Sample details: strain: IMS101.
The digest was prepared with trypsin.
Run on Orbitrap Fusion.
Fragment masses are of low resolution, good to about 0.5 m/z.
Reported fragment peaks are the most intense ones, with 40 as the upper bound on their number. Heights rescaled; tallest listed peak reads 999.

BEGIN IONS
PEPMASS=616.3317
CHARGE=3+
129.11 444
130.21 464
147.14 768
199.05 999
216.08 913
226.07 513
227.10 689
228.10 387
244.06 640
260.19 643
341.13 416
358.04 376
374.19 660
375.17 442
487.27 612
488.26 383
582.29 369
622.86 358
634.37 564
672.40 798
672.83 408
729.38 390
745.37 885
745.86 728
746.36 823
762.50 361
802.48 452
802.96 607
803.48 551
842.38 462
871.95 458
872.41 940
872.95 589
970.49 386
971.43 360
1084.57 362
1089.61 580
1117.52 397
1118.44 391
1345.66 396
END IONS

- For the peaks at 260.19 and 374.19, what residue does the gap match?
  The gap amounts to 114.00; the matching residue is asparagine (N) at residue mass 114.04.

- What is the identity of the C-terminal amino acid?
  Lysine, i.e. K.

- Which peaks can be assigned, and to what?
  y1+ 147.14; y2+ 260.19; y3+ 374.19; y4+ 487.27; y5+ 634.37; y6+ 762.50; y11++ 672.40; y12++ 745.37; y13++ 802.48; b2+ 244.06; b3+ 358.04; y1-H2O+ 129.11; b2-H2O+ 226.07; b3-NH3+ 341.13; a2+ 216.08

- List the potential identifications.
  NENFVRPDIQFLNLK
Assignment confidence: 99%

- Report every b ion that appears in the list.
  b2 and b3.

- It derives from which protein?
  Protein serine/threonine phosphatase (Tery_0619, Q118L2), residues 649 to 663.